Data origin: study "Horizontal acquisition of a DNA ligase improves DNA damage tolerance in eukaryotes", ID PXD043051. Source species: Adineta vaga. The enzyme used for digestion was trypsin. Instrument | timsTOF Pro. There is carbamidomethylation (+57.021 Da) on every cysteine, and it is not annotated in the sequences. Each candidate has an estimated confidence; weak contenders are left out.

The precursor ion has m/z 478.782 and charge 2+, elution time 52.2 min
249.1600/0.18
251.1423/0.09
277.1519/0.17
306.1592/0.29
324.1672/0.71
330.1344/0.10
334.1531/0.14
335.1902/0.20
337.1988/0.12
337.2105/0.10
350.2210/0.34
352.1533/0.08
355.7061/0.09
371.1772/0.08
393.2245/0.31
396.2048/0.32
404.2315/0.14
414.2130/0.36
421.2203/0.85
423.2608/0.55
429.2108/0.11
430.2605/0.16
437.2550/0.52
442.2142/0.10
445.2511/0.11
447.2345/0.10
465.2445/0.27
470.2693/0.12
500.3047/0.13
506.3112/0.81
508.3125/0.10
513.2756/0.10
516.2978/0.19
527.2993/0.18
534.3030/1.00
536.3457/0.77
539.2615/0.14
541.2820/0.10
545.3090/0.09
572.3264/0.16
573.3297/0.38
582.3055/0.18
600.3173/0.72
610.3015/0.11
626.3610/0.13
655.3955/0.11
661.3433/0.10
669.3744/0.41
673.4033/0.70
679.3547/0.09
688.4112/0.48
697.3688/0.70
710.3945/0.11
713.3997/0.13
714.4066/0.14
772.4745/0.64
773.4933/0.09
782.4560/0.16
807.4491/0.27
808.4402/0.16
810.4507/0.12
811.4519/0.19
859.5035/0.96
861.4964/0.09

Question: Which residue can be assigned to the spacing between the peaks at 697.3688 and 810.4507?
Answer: Observed 113.0819, residue mass 113.0841, matched to leucine or isoleucine (L/I).

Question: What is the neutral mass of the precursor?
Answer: M = (m/z − 1.00728) × 2 = 955.549 Da.

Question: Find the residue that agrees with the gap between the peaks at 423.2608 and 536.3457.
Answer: Gap 113.0849: leucine or isoleucine (L/I), residue mass 113.0841.

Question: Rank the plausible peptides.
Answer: PSVHLYLK
Assignment confidence: 99%
Other possibilities: n/a

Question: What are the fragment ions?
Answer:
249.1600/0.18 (unassigned)
251.1423/0.09 (unassigned)
277.1519/0.17 (unassigned)
306.1592/0.29 (internal SVH-H2O)
324.1672/0.71 (internal SVH)
330.1344/0.10 (unassigned)
334.1531/0.14 (unassigned)
335.1902/0.20 (unassigned)
337.1988/0.12 (unassigned)
337.2105/0.10 (y5²⁺)
350.2210/0.34 (internal VHL)
352.1533/0.08 (unassigned)
355.7061/0.09 (unassigned)
371.1772/0.08 (unassigned)
393.2245/0.31 (a4)
396.2048/0.32 (unassigned)
404.2315/0.14 (unassigned)
414.2130/0.36 (internal HLY)
421.2203/0.85 (b4)
423.2608/0.55 (y3)
429.2108/0.11 (unassigned)
430.2605/0.16 (y7²⁺)
437.2550/0.52 (internal SVHL)
442.2142/0.10 (unassigned)
445.2511/0.11 (unassigned)
447.2345/0.10 (unassigned)
465.2445/0.27 (unassigned)
470.2693/0.12 (prec-NH3²⁺)
500.3047/0.13 (unassigned)
506.3112/0.81 (a5)
508.3125/0.10 (unassigned)
513.2756/0.10 (unassigned)
516.2978/0.19 (b5-H2O)
527.2993/0.18 (internal HLYL)
534.3030/1.00 (b5)
536.3457/0.77 (y4)
539.2615/0.14 (unassigned)
541.2820/0.10 (unassigned)
545.3090/0.09 (unassigned)
572.3264/0.16 (unassigned)
573.3297/0.38 (unassigned)
582.3055/0.18 (unassigned)
600.3173/0.72 (unassigned)
610.3015/0.11 (unassigned)
626.3610/0.13 (unassigned)
655.3955/0.11 (unassigned)
661.3433/0.10 (unassigned)
669.3744/0.41 (a6)
673.4033/0.70 (y5)
679.3547/0.09 (b6-H2O)
688.4112/0.48 (unassigned)
697.3688/0.70 (b6)
710.3945/0.11 (unassigned)
713.3997/0.13 (unassigned)
714.4066/0.14 (unassigned)
772.4745/0.64 (y6)
773.4933/0.09 (unassigned)
782.4560/0.16 (a7)
807.4491/0.27 (unassigned)
808.4402/0.16 (unassigned)
810.4507/0.12 (b7)
811.4519/0.19 (unassigned)
859.5035/0.96 (y7)
861.4964/0.09 (unassigned)

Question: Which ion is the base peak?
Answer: The annotation at m/z 534.3030 is b5, which stands for the first 5 residues (PSVHL), charge 1+.

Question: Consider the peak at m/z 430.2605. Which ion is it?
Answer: The signal at m/z 430.2605 corresponds to y7²⁺, namely the last 7 residues (SVHLYLK), charge 2+.